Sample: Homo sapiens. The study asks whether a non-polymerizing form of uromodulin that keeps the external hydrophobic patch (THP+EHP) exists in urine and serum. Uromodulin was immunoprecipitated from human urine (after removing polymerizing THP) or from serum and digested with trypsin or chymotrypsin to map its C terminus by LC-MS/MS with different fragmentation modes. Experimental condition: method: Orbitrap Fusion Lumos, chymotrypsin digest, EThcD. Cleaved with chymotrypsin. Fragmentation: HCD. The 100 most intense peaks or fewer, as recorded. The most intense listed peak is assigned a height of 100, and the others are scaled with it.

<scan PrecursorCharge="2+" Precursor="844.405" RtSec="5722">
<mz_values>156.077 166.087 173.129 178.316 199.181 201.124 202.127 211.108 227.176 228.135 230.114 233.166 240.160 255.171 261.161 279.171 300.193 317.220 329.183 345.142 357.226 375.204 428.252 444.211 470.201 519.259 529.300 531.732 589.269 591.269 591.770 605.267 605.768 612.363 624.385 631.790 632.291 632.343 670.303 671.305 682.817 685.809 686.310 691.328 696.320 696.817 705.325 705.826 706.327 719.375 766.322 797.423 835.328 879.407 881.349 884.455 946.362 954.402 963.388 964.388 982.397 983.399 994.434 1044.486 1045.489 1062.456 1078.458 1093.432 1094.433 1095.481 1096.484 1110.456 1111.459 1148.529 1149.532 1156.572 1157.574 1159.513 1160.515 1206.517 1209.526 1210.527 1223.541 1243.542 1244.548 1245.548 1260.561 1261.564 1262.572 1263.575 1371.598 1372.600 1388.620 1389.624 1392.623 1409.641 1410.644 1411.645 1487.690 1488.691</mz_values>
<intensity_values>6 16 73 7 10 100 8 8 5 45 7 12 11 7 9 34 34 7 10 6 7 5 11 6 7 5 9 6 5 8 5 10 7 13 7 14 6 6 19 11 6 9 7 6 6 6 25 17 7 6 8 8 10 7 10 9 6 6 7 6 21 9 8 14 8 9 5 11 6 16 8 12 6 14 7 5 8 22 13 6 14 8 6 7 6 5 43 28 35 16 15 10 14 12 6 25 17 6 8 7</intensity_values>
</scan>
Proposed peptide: SIVQTN(deam)C(cam)SKENFLF - 0.99
Calculated monoisotopic mass: 1686.7923 Da
Explained intensity: 66%
Bonds covered: 11 of 13
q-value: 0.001
Taxon: Homo sapiens
Neutral mass: 1686.795 Da
Order not shown by the fragments: S1-I2, K9-E10
Fragment assignments: 166.09 y1; 173.13 a2; 201.12 b2; 202.13 b2 13C; 228.14 internal VQ; 230.11 internal QT; 261.16 y2-H2O; 279.17 y2; 300.19 b3; 329.18 internal VQT; 345.14 internal QTN(deam); 375.20 internal NFL; 428.25 b4; 444.21 internal VQTN(deam); 519.26 internal KENF; 529.30 b5; 631.79 b11²⁺; 632.29 b11²⁺ 13C; 685.81 y11-H2O²⁺; 686.31 y11-H2O²⁺ 13C; 696.32 b12-H2O²⁺; 696.82 b12-NH3²⁺; 705.33 b12²⁺; 705.83 b12²⁺ 13C; 706.33 b12²⁺ 13C2; 797.42 y6; 884.46 y7; 1044.49 y8; 1045.49 y8 13C; 1148.53 b10; 1149.53 b10 13C; 1159.51 y9; 1160.52 y9 13C; 1243.54 y10-NH3; 1244.55 y10-NH3 13C; 1245.55 y10-NH3 13C2; 1260.56 y10; 1261.56 y10 13C; 1262.57 b11; 1263.58 b11 13C; 1371.60 y11-NH3; 1372.60 y11-NH3 13C; 1388.62 y11; 1389.62 y11 13C; 1392.62 b12-NH3; 1409.64 b12; 1410.64 b12 13C; 1411.65 b12 13C2; 1487.69 y12; 1488.69 y12 13C